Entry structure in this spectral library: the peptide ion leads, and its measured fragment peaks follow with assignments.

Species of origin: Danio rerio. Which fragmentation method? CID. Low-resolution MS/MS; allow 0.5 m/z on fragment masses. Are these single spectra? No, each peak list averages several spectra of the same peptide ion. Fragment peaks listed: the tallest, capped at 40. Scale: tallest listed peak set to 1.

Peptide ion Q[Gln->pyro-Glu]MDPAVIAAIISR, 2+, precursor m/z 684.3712
> 262.2   0.22 y2+
> 363.8   0.13
> 375.2   0.33 y3+
> 376.2   0.12 y3+ M+1
> 488.4   0.16 y4+
> 505.8   0.12 y10++
> 526.2   0.27 b5+
> 527.0   0.10
> 559.2   0.17
> 607.2   0.13 b6-H2O+
> 625.2   0.78 b6+
> 626.2   0.30 b6+ M+1
> 627.2   0.10
> 630.4   1.00 y6+
> 631.4   0.29 y6+ M+1
> 646.6   0.13
> 665.4   0.13
> 666.2   0.16
> 666.8   0.16
> 668.2   0.18
> 673.0   0.16
> 674.4   0.15
> 675.8   0.12
> 676.6   0.17
> 677.4   0.13
> 678.0   0.14
> 737.6   0.29
> 738.4   0.68 b7+
> 739.4   0.25 b7+ M+1
> 740.4   0.13
> 743.4   0.73 y7+
> 744.4   0.34 y7+ M+1
> 745.4   0.11
> 842.6   0.11 y8+
> 848.0   0.12
> 993.6   0.17 b10+ or y10-NH3+
> 994.6   0.14
> 1106.6   0.21 b11+
> 1107.6   0.13 b11+ M+1
> 1193.8   0.11
Confidence: 99%

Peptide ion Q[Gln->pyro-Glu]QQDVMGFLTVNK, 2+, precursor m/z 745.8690
> 261.0   0.33 y2+
> 461.2   1.00 y4+
> 462.0   0.36
> 483.0   0.33 b4+
> 574.4   0.61 y5+
> 575.2   0.30
> 581.4   0.26
> 582.2   0.85 b5+
> 583.2   0.31 b5+ M+1
> 707.2   0.24
> 713.2   0.53 b6+
> 721.4   0.36 y6+
> 722.0   0.46
> 724.0   0.28
> 726.4   0.27
> 730.0   0.25
> 734.6   0.32
> 736.2   0.44
> 736.6   0.29 prec-H2O++
> 737.2   0.47
> 737.8   0.53 prec-NH3++
> 738.2   0.53
> 739.8   0.24
> 770.2   0.27 b7+
> 778.4   0.70 y7+
> 895.2   0.23
> 900.8   0.27
> 909.4   0.74 y8+
> 910.0   0.34
> 910.4   0.24
> 911.4   0.29
> 917.2   0.56 b8+
> 918.4   0.26
> 957.8   0.24
> 1030.4   0.62 b9+
> 1031.4   0.26 b9+ M+1
> 1032.2   0.32
> 1131.2   0.26
> 1131.6   0.26 b10+
> 1212.6   0.36
Confidence: 99%

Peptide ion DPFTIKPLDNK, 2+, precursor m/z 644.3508
> 260.8   0.13 y2+
> 442.8   0.03
> 464.6   0.03
> 529.6   0.03
> 538.2   0.05 y9++
> 538.6   0.07
> 556.2   0.06 b5-H2O+
> 557.0   0.03
> 566.0   0.03
> 577.6   0.17
> 578.0   0.08 y10-H2O++
> 578.6   0.07
> 586.6   1.00 y10++
> 587.6   0.27
> 588.0   0.07
> 607.6   0.03
> 613.8   0.03
> 614.4   0.04
> 615.0   0.03
> 626.6   0.06
> 627.0   0.03
> 629.6   0.03
> 633.6   0.03
> 635.2   0.10 prec-H2O++
> 635.6   0.19
> 636.0   0.10
> 637.2   0.04
> 637.8   0.05
> 638.2   0.04
> 638.8   0.03
> 639.4   0.04
> 642.0   0.07
> 714.2   0.05 y6+
> 827.4   0.04 y7+
> 912.4   0.10 b8+
> 913.2   0.04
> 928.4   0.05 y8+
> 1026.4   0.05
> 1027.4   0.13 b9+
> 1028.4   0.08 b9+ M+1
Confidence: 99%

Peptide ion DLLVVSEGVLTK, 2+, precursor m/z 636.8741
> 342.2   0.41 b3+
> 361.2   0.24 y3+
> 441.2   0.39 b4+
> 460.4   0.21 y4+
> 517.4   0.42 y5+
> 540.0   0.49
> 540.4   0.31 b5+
> 564.4   0.39
> 578.4   0.23
> 588.2   0.23
> 589.2   0.31
> 593.4   0.29
> 599.0   0.27
> 614.2   0.23
> 623.4   0.22
> 626.0   0.20
> 626.4   0.24
> 626.8   0.20
> 627.8   0.82 prec-H2O++
> 628.4   0.73
> 629.0   0.27
> 629.4   0.30
> 630.8   0.25
> 631.2   0.39
> 659.4   0.20
> 733.4   0.39 y7+
> 734.4   0.22 y7+ M+1
> 813.4   0.24 b8+
> 832.4   1.00 y8+
> 833.6   0.31 y8+ M+1
> 834.2   0.26
> 834.8   0.20
> 847.2   0.21
> 847.8   0.21
> 848.4   0.21
> 881.8   0.20
> 912.4   0.31 b9+
> 931.4   0.33 y9+
> 1025.6   0.23 b10+
> 1126.6   0.24 b11+
Confidence: 99%

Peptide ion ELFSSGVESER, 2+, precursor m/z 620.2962
> 344.0   0.17
> 372.2   0.31 b3-H2O+
> 373.2   0.20
> 391.0   0.34 y3+
> 478.2   0.16
> 499.2   0.46 y9++
> 499.8   0.23
> 502.2   0.25 y4-H2O+
> 510.2   0.16
> 520.2   1.00 y4+
> 521.2   0.27 y4+ M+1
> 528.2   0.29
> 529.2   0.16
> 575.0   0.16
> 576.6   0.16
> 585.0   0.23
> 585.6   0.17
> 587.8   0.17
> 593.2   0.39
> 593.8   0.24
> 594.2   0.18
> 602.0   0.28
> 602.8   0.27
> 603.2   0.35 b6-H2O+
> 611.2   0.53 prec-H2O++
> 611.8   0.34
> 612.2   0.21
> 613.4   0.16
> 676.2   0.74 y6+
> 677.4   0.53
> 702.2   0.33 b7-H2O+
> 703.2   0.25
> 763.2   0.49 y7+
> 764.4   0.30
> 814.4   0.28
> 832.2   0.20
> 850.2   0.48 y8+
> 851.2   0.30 y8+ M+1
> 997.6   0.34 y9+
> 998.4   0.24 y9+ M+1
Confidence: 99%